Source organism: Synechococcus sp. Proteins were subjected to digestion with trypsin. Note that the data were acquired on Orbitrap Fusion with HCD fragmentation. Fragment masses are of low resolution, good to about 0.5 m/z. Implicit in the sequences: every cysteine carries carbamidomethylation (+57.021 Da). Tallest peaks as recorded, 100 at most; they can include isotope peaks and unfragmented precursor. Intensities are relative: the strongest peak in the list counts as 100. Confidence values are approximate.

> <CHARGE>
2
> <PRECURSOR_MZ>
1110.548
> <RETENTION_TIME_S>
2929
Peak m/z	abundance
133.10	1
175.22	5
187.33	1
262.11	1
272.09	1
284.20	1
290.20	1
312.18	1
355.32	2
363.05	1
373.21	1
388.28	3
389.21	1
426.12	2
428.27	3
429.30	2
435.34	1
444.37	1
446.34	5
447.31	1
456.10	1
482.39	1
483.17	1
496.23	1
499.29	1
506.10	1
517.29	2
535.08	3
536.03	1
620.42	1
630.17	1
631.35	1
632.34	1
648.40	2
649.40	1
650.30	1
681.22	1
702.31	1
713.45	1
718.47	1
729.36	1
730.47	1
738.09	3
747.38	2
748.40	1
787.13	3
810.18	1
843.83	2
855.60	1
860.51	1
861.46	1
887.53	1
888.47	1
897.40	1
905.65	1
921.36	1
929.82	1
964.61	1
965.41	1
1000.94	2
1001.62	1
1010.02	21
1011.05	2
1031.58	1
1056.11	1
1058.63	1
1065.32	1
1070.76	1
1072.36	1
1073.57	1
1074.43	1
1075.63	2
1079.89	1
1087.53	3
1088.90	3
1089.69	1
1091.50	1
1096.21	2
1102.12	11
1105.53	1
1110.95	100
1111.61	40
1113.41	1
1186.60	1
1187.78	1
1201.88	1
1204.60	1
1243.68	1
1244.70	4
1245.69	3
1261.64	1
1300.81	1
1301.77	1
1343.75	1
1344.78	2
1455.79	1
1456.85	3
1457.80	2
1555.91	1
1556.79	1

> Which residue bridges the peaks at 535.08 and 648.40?
Gap: 113.32 | Match: leucine or isoleucine (L/I) | Residue mass: 113.08

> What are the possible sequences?
SDCTALVLVGLGEASSVDRDR (99%)

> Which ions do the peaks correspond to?
| m/z | ion |
|---|---|
| 446.34 | y3 |
| 175.22 | y1 |
| 1244.70 | y12-NH3 |
| 428.27 | y3-H2O |
| 535.08 | b5 |
| 1456.85 | y14-NH3 |
| 1245.69 | y12-NH3 isotope |
| 787.13 | y15²⁺ |
| 517.29 | b5-H2O |
| 648.40 | b6 |
| 1457.80 | y14-NH3 isotope |
| 1243.68 | y12-H2O |
| 536.03 | b5 isotope |
| 860.51 | b8 |
| 620.42 | a6 |
| 290.20 | y2 |
| 1555.91 | y15-NH3 |
| 649.40 | b6 isotope |
| 1261.64 | y12 |
| 905.65 | y8 |
| 887.53 | y8-H2O |
| 1343.75 | y13-NH3 |
| 1204.60 | y11 |
| 1556.79 | y15-NH3 isotope |
| 447.31 | y3 isotope |
| 1091.50 | y10 |

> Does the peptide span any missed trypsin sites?
Cleavage did not occur after R19; the total is 1.

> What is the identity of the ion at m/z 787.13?
The peak at m/z 787.13 comes from y15²⁺, that is, the last 15 residues (VLVGLGEASSVDRDR), charge 2+.

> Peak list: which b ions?
b5, b6 and b8.